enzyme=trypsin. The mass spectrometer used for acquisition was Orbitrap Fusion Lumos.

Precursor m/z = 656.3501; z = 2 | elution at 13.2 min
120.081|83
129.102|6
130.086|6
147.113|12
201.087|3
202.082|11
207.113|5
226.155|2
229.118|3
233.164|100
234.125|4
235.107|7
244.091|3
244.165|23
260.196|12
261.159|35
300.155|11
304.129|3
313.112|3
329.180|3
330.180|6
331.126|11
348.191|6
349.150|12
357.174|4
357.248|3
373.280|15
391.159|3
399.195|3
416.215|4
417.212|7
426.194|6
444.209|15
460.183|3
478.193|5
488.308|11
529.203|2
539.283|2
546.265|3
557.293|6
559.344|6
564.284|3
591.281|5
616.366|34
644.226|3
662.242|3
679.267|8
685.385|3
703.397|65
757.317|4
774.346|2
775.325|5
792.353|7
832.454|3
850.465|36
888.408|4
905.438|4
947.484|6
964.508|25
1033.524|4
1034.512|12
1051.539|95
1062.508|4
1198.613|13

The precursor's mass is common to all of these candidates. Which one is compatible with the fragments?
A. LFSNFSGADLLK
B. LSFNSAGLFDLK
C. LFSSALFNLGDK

It's A: LFSNFSGADLLK. Matched fragment ions of the b and y series: 13 for A, 6 for B and 6 for C.

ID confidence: high
Assignments:
- a2, 233.164
- y10, 1051.539
- imm F, 120.081
- y7, 703.397
- y8, 850.465
- b2, 261.159
- y6, 616.366
- y9, 964.508
- y3, 373.280
- y11, 1198.613
- int. FSN, 349.150
- y1, 147.113
- y2, 260.196
- y4, 488.308
- int. SN, 202.082
- int. ADL, 300.155
- int. SGAD, 331.126
- int. FS, 235.107
- b3, 348.191
- b3-H2O, 330.180
- y5, 559.344
- y9-NH3, 947.484
- y1-H2O, 129.102
- y1-NH3, 130.086
- int. FS-CO, 207.113
- int. GADL, 357.174
- y10-H2O, 1033.524
- int. GAD, 244.091
- int. DL, 229.118
- y7-H2O, 685.385
- y8-H2O, 832.454